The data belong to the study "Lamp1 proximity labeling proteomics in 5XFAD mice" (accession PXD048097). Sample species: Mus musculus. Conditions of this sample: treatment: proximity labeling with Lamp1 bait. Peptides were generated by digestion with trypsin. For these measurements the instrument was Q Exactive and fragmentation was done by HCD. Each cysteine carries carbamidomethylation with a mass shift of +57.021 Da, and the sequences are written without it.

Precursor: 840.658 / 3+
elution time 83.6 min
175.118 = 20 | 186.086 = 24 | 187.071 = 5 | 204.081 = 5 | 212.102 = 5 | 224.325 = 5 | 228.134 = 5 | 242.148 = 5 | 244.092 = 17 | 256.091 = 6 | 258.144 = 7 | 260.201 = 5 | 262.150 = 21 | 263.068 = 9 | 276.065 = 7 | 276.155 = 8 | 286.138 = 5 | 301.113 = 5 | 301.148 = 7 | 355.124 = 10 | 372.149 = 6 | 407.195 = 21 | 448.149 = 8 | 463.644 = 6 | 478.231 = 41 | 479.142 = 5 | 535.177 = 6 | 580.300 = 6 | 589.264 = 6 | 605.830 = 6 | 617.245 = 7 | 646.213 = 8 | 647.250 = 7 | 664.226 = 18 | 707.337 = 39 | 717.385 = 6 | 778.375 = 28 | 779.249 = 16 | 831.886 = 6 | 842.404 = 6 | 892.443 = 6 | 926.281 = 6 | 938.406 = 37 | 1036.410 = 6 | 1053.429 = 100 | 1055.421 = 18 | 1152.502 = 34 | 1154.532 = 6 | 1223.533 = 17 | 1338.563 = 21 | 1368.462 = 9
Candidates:
  NADM[Oxidation]SEDM[Oxidation]QQDAVDCATQAMEK (almost certain)
Formula: C95H154N28O44S4
Bonds covered: 17 of 21
Organism: Mus musculus
Order not fixed by the main ion series: N1-A2, T17-Q18, E21-K22
Ion assignments: b2 = 186.086, int AD = 187.071, int QD = 244.092, y2-H2O = 258.144, int DM[Oxidation] = 263.068, int DC = 276.065, y2 = 276.155, int DAV = 286.138, b3 = 301.113, int ATQ = 301.148, int QQD = 372.149, y3 = 407.195, b4 = 448.149, y4 = 478.231, int DM[Oxidation]SE = 479.142, b5 = 535.177, y5-NH3 = 589.264, b6-H2O = 646.213, b6 = 664.226, y6 = 707.337, y7 = 778.375, b7 = 779.249, b8 = 926.281, y8 = 938.406, y9-NH3 = 1036.410, y9 = 1053.429, y10 = 1152.502, y11 = 1223.533, y12 = 1338.563, b12 = 1368.462